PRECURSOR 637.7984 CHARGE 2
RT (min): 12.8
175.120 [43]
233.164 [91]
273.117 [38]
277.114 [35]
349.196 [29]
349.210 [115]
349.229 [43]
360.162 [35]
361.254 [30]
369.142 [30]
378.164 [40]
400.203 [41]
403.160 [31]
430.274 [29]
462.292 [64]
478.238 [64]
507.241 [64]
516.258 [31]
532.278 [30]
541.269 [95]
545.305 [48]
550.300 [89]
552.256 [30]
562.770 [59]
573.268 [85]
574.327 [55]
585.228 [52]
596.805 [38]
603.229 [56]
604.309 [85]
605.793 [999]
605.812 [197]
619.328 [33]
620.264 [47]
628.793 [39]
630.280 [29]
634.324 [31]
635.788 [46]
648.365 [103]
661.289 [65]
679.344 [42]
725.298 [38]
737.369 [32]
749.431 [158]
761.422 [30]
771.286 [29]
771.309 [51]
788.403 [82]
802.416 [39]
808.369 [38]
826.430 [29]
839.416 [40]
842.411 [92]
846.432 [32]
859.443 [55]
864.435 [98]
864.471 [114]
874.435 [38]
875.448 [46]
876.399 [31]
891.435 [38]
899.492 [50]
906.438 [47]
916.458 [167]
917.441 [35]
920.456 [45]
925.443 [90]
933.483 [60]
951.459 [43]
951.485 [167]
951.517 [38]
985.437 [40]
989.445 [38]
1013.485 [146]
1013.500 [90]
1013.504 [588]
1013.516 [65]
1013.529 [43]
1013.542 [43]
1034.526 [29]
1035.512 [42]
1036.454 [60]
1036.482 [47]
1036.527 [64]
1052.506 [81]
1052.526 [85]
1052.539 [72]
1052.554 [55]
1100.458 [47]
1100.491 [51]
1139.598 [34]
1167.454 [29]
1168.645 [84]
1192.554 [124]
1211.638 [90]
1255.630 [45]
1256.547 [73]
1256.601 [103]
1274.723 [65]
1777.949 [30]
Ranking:
1) ERM[+15.9949]YEFLDR (90%)
Calculated mass: 1273.5761 Da
Explained intensity: 11%
Precursor neutral mass: 1273.582 Da
Stretches of unproven order: F6-L7
Annotation:
842.411  y6
925.443  y7-CH4SO
550.300  y4
573.268  y8^2+
1100.458  b8
1036.482  b8-CH4SO
175.120  y1
679.344  y5
985.437  b7
628.793  parent-H2O^2+
725.298  b5
808.369  b6-CH4SO
989.445  y7
273.117  y2-NH3
532.278  y4-H2O

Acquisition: Proteins were digested with trypsin. The measurements were made on Q Exactive HF.